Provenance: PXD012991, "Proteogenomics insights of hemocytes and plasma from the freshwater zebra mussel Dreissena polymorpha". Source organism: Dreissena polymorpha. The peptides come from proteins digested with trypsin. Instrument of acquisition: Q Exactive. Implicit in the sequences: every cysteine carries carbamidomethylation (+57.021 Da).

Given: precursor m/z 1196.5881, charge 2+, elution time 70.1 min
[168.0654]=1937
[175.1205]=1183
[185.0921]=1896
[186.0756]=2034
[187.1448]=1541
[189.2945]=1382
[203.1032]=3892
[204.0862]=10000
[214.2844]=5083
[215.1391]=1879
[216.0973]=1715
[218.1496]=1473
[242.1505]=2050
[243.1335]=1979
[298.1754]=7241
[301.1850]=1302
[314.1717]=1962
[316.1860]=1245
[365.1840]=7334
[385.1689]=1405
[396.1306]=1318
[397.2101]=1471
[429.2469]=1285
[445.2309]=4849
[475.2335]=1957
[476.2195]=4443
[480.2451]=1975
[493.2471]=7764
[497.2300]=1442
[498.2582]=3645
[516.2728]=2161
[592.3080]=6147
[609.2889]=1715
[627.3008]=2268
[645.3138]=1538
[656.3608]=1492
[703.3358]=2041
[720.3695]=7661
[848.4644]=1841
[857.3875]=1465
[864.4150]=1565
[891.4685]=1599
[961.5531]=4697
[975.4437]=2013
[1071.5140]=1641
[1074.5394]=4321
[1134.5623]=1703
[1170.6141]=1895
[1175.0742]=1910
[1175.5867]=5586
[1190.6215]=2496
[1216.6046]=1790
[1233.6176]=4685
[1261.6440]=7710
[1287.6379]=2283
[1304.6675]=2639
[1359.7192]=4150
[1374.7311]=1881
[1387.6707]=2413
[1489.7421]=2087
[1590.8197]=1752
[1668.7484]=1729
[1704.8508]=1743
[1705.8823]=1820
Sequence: unassigned
Precursor neutral mass: 2391.162 Da